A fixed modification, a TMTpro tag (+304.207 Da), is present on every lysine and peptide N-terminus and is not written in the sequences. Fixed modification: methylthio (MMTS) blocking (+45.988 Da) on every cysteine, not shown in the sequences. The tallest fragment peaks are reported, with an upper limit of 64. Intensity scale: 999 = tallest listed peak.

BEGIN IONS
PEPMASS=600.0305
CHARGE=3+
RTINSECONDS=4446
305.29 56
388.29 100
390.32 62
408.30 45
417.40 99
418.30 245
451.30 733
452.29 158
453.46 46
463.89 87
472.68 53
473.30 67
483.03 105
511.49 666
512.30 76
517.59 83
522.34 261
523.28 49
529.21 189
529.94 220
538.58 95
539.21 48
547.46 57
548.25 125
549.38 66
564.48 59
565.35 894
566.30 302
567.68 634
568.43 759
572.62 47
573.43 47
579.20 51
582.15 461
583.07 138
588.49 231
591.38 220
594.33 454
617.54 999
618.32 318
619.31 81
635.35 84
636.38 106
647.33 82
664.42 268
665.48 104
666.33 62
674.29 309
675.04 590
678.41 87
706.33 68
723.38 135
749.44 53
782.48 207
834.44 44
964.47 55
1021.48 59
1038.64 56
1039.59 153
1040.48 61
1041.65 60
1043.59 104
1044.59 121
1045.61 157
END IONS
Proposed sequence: IVASSAMGLVNK, 99%
Modifications: only the fixed ones
Molecular formula: C67[13C]14H142N16[15N]4O22S
Calculated monoisotopic mass: 1797.0679 Da
Share of listed intensity explained: 52%
Cleavages seen: 8 of 11
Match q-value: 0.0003
Protein: Histone-lysine N-methyltransferase ASH1L (ASH1L, Q9NR48)
Residues: 391-402
Measured neutral mass: 1797.070 Da
Residues whose order the peaks leave open: V2-A3, S4-A6
Peak labels:
mz,ion
390.32,a1
408.30,b6-H2O 2+
417.40,b6 2+
418.30,b1
451.30,y1
452.29,y1 isotope
483.03,b7 2+ or y6 2+
511.49,b8 2+
565.35,y2
566.30,y2 isotope
567.68,b9 2+
588.49,b3
594.33,parent-H2O 3+
617.54,b10 2+
664.42,y3
665.48,y3 isotope
674.29,b11 2+
834.44,y5
964.47,b7
1021.48,b8

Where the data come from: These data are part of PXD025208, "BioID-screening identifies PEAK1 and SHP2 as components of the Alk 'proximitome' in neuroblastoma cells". Taxonomy: Homo sapiens. Sample details: strain: neuroblastoma cell line expressing inducible ALK-BirA*; material: cells; extract: streptavidin pull-down of biotinylated proteins. Protease used: trypsin. Note that the data were acquired on Orbitrap Fusion Lumos with CID fragmentation. The fragment scans are low resolution (about ±0.5 m/z).